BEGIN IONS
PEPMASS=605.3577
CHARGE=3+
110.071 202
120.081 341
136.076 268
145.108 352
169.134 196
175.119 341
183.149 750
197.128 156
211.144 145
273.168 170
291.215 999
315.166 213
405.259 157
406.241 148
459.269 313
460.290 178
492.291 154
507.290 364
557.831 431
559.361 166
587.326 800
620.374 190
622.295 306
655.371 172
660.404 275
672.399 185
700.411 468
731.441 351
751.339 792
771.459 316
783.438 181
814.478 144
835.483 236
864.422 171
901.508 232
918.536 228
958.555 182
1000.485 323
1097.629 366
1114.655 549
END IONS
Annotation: 175.119 is y1, 672.399 is y5, 771.459 is y6, 918.536 is y7, 1114.655 is y9, 557.831 is y9^2+, 273.168 is b1, 459.269 is b3, 587.326 is b4, 700.411 is b5, 655.371 is y5-NH3, 901.508 is y7-NH3, 1097.629 is y9-NH3, 315.166 is int(SVQ), 120.081 is immonium F, 145.108 is intact tag
Proposed sequence: (itraq4)-QSVQIPVFVMIRPR
Certainty: very high, 99%
Other candidates: none
Mods: an iTRAQ 4-plex tag on the N-terminus | Formula: C80[13C]3H140N23[15N]O19S | Matched intensity: 44% | From protein: Copper homeostasis protein cutC homolog (Cutc, Q9D8X1) | Species: Mus musculus | Neutral mass: 1813.051 Da | Order not fixed by the main ion series: S2-V3, P6-V7, M10-P13

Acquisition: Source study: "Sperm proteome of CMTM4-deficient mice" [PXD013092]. Taxonomy: Mus musculus. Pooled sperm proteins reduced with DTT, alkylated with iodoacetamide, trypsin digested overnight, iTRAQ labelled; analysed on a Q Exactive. Recorded for this sample: material: sperm; itraq mix: Cmtm4 knockout and wild type. Proteolysis was carried out with trypsin. For these measurements the instrument was Q Exactive.